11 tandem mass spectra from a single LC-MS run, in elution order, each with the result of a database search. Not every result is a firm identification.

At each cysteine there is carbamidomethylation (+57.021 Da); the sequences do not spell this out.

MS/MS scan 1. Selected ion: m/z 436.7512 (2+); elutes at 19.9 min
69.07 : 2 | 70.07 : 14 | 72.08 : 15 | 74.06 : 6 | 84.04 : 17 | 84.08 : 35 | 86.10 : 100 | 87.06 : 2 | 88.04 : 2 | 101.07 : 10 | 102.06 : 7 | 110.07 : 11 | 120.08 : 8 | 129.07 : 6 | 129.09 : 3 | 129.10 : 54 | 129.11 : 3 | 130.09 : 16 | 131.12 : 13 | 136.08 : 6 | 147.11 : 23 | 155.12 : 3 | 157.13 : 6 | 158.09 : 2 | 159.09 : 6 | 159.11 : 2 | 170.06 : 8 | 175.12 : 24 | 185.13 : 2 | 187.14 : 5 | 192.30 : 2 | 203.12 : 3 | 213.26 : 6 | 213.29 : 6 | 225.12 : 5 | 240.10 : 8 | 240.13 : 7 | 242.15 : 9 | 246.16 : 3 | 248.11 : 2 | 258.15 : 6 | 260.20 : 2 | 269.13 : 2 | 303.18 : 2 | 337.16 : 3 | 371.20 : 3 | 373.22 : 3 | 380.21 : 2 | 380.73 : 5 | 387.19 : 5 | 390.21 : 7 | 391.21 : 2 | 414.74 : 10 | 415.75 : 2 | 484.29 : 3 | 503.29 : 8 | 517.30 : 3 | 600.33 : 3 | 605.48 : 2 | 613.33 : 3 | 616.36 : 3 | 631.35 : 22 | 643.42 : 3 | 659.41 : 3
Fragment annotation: 175.12 [y1], 303.18 [y2], 390.21 [y3], 503.29 [y4], 631.35 [y5], 380.21 [y6^2], 242.15 [b2], 158.09 [y1-17], 371.20 [y6-18^2], 225.12 [b2-17], 84.04 [imm. Q-17], 86.10 [imm. L/I], 101.07 [imm. Q], 129.11 [imm. R]
Assignment: LQQLSQR, 85%

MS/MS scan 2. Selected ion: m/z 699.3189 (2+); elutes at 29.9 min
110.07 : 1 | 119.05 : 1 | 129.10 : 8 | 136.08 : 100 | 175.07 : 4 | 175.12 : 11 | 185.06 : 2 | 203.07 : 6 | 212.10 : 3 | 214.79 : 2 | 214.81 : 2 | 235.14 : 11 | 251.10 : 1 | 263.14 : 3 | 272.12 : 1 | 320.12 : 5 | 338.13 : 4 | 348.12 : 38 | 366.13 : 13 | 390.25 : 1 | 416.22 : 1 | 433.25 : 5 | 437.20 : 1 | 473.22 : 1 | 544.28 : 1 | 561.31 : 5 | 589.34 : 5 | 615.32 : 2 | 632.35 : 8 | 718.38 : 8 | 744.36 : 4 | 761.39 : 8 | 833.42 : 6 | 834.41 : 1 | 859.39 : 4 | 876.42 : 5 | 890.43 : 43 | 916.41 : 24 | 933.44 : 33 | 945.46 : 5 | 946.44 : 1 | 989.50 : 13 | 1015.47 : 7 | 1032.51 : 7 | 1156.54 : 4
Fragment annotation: no assignments
Assignment: no confident match

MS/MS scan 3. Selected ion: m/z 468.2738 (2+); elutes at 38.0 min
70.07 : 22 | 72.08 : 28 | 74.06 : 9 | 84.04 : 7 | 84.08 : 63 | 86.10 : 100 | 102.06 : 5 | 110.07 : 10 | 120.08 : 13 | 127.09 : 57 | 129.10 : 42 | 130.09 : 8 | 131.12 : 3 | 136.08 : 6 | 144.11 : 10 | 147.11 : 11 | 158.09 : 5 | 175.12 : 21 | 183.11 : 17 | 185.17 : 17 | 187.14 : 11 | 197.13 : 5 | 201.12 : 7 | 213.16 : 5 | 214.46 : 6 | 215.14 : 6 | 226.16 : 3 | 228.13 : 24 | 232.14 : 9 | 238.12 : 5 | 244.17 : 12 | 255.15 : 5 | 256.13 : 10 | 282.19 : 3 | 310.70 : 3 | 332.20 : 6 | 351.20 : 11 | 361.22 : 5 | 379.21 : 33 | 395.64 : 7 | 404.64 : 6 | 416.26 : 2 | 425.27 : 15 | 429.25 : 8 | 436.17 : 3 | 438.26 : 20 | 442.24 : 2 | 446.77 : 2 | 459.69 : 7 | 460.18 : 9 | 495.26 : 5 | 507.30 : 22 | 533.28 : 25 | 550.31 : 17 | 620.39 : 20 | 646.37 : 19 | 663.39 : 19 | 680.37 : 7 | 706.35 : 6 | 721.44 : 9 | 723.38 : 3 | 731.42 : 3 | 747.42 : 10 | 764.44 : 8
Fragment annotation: no assignments
Assignment: not identified

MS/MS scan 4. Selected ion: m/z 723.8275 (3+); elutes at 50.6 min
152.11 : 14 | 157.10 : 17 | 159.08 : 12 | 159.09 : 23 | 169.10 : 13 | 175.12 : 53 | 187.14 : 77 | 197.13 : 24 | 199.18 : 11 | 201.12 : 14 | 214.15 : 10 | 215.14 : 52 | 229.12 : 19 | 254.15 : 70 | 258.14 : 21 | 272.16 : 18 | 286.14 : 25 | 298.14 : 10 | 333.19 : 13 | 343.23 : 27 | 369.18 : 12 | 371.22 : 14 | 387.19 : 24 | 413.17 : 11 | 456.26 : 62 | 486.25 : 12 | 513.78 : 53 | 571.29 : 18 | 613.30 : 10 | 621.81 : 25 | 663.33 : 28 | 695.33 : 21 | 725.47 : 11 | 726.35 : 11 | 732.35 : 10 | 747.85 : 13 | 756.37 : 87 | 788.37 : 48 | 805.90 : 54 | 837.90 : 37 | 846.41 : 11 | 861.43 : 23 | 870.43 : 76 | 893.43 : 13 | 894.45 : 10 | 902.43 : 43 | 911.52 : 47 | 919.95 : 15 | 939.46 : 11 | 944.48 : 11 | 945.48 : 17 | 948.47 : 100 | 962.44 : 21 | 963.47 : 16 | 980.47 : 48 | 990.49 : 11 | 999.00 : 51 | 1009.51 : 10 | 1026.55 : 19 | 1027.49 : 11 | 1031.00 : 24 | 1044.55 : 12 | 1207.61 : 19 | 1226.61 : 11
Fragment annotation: no assignments
Assignment: unknown

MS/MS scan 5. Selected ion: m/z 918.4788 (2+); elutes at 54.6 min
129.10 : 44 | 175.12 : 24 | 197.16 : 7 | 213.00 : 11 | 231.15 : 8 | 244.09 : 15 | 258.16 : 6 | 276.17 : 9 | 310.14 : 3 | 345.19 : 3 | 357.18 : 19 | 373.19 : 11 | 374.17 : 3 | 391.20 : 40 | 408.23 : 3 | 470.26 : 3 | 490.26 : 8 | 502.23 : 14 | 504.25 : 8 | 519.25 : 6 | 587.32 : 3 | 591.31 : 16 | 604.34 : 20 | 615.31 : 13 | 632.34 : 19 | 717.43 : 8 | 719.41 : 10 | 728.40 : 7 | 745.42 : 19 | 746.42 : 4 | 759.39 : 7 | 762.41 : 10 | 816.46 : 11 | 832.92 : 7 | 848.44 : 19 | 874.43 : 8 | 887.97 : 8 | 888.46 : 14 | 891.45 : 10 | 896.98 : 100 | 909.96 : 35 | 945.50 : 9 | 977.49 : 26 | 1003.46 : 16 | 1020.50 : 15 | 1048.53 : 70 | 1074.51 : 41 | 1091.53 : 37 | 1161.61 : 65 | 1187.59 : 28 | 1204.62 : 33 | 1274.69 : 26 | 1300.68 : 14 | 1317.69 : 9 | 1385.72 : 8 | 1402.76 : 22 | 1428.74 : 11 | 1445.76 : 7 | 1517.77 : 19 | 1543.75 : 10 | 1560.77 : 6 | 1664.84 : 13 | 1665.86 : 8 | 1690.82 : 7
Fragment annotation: no assignments
Assignment: no peptide assigned

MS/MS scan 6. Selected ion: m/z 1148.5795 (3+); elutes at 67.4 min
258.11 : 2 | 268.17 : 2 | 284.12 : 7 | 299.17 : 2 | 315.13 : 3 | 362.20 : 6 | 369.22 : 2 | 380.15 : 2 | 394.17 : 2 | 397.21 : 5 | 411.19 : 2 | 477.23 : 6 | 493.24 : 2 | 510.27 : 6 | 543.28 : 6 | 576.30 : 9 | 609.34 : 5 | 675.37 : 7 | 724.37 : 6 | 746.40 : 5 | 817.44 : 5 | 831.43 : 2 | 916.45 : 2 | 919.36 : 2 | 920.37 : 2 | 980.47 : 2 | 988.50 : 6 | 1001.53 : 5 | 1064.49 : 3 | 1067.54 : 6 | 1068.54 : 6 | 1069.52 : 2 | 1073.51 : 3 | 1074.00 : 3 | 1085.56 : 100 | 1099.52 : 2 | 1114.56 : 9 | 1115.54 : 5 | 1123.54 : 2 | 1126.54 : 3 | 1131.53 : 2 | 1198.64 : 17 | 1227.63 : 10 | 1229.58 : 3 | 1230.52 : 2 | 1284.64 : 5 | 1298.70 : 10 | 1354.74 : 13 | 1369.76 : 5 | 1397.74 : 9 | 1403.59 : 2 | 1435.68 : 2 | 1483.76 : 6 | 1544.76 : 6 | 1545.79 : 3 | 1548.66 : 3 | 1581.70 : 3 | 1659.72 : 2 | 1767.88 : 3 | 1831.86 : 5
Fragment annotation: no assignments
Assignment: no confident match

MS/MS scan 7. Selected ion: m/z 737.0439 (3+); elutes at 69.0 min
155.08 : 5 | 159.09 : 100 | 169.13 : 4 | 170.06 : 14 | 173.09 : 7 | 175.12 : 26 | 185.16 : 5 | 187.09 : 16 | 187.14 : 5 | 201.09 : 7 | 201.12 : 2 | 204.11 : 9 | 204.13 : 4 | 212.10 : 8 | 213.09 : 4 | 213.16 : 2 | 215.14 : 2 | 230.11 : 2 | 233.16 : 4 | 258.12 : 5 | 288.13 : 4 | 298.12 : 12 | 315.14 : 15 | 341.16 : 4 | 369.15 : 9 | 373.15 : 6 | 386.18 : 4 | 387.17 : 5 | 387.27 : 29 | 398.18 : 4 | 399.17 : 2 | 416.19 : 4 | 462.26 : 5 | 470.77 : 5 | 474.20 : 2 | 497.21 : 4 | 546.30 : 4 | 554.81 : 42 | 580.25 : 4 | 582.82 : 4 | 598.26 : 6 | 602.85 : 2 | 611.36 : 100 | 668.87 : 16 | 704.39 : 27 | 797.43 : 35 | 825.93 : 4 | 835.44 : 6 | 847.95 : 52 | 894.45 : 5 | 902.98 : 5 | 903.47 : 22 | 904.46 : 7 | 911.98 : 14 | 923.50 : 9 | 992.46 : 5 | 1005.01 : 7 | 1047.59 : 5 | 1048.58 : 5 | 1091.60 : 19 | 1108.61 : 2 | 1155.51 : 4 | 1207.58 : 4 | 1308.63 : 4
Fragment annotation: no assignments
Assignment: none found

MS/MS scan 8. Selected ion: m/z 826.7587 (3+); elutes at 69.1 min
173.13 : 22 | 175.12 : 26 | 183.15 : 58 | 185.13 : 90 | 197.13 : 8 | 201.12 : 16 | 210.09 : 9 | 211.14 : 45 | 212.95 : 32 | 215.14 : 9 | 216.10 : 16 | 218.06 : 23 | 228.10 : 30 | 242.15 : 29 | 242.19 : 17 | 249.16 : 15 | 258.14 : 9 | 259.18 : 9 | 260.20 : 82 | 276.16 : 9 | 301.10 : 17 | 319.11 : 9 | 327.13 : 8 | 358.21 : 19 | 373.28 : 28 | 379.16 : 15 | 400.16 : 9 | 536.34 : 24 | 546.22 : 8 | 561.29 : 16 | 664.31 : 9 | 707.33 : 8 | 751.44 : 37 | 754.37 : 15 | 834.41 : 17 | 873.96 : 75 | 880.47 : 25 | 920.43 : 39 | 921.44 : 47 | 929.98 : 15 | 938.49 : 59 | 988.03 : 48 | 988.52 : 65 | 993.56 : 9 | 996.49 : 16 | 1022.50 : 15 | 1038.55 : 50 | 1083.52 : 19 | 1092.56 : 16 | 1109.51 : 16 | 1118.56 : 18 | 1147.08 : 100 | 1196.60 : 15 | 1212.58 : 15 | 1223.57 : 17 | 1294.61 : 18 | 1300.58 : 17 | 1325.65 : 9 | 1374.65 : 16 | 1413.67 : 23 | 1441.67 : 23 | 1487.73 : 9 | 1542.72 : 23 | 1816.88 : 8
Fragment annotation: no assignments
Assignment: no reliable match
Some peaks fit a peptide that may have been co-isolated: AIGCTVEPLREEEIESQYILK (3+), giving 185.13 [b2], 242.15 [b3], 260.20 [y2], 373.28 [y3], 536.34 [y4], 751.44 [y6], 993.56 [y8]

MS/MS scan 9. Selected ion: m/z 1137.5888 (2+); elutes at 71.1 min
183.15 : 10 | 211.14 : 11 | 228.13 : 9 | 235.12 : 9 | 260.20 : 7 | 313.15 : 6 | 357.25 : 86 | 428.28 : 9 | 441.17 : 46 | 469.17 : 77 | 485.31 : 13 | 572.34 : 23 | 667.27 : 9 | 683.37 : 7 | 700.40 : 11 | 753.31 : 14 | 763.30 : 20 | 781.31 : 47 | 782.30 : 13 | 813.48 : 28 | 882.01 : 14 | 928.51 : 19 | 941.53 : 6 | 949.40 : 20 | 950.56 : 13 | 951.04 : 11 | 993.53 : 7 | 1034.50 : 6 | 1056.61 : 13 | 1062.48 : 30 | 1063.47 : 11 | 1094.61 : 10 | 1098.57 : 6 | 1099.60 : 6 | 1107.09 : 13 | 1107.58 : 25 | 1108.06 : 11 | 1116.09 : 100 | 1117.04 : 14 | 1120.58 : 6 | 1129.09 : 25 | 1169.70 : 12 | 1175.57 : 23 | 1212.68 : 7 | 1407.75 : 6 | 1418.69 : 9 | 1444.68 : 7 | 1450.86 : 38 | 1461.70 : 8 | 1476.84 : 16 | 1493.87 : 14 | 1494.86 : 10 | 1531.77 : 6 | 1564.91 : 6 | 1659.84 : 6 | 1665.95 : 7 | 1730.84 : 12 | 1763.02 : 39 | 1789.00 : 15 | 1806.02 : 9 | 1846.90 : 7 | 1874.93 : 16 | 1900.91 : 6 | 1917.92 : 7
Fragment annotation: no assignments
Assignment: no peptide assigned

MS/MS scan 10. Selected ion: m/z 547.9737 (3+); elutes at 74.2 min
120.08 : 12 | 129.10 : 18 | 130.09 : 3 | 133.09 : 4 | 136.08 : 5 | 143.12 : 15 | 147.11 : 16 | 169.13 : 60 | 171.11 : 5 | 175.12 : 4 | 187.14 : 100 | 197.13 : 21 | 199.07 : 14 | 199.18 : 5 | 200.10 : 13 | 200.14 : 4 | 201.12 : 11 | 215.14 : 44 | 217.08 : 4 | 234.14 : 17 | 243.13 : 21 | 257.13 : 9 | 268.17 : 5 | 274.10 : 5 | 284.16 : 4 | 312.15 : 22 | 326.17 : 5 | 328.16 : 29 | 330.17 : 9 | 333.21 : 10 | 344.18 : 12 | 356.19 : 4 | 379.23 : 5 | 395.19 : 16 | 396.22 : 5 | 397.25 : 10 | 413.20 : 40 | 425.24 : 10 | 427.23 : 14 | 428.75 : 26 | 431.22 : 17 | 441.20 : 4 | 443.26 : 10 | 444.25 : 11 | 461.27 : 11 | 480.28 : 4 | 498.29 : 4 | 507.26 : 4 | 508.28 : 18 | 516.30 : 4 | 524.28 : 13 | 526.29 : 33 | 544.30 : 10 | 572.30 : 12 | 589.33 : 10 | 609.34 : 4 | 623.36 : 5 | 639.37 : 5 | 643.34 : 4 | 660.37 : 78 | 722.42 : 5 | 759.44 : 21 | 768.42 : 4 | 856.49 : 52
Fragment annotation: no assignments
Assignment: unknown

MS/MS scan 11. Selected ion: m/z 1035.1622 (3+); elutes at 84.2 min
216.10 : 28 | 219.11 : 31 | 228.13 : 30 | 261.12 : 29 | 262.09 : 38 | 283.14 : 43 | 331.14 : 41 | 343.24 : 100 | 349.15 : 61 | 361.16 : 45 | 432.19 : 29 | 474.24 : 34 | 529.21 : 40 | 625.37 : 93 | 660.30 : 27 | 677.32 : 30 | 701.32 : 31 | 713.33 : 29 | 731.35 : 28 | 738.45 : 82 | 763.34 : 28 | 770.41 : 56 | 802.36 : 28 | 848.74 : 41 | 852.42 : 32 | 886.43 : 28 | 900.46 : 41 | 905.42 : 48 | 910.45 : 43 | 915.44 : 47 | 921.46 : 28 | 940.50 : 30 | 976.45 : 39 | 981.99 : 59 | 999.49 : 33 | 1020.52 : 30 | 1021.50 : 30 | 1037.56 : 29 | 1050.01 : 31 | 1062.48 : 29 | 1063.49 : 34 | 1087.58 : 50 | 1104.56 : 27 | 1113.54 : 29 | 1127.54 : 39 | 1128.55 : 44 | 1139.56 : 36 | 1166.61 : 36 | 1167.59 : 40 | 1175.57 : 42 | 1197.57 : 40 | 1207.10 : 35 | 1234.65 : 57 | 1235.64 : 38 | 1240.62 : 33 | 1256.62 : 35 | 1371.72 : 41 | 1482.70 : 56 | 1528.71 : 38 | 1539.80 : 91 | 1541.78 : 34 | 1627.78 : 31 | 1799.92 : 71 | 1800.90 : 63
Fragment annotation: no assignments
Assignment: no peptide assigned

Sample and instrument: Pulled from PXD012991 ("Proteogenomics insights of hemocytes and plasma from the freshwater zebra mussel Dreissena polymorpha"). This sample is of Dreissena polymorpha origin. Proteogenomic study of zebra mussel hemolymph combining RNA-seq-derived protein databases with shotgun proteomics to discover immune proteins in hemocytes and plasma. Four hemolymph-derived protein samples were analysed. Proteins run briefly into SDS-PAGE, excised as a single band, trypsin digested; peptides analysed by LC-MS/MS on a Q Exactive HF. Proteins were proteolysed with trypsin.